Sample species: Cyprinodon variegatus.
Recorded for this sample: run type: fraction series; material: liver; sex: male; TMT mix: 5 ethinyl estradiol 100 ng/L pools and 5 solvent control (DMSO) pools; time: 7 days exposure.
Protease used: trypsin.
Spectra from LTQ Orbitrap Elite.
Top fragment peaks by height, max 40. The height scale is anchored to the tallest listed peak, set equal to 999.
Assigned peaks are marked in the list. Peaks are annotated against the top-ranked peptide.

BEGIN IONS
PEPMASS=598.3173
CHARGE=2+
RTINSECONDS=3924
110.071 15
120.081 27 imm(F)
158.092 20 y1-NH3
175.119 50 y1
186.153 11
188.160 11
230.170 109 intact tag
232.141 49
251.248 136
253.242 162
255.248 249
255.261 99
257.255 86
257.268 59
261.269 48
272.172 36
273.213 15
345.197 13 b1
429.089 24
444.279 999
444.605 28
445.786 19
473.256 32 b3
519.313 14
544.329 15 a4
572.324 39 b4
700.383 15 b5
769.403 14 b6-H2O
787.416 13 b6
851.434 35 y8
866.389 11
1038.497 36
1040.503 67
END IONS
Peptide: [+229.1629]-DGAVQSFSR
Certainty: 0.90
Modified residues: a TMT 6/10/11-plex tag on the N-terminus
Elemental formula: C48[13C]4H83N14[15N]O17
Monoisotopic mass: 1194.6196 Da
Bond coverage: 6 of 8
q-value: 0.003
Source protein: Small ribosomal subunit protein uS5m (A0A3Q2E809)
Position in protein: 42-50
Species: Cyprinodon variegatus
Order not fixed by the main ion series: G2-A3, F7-S8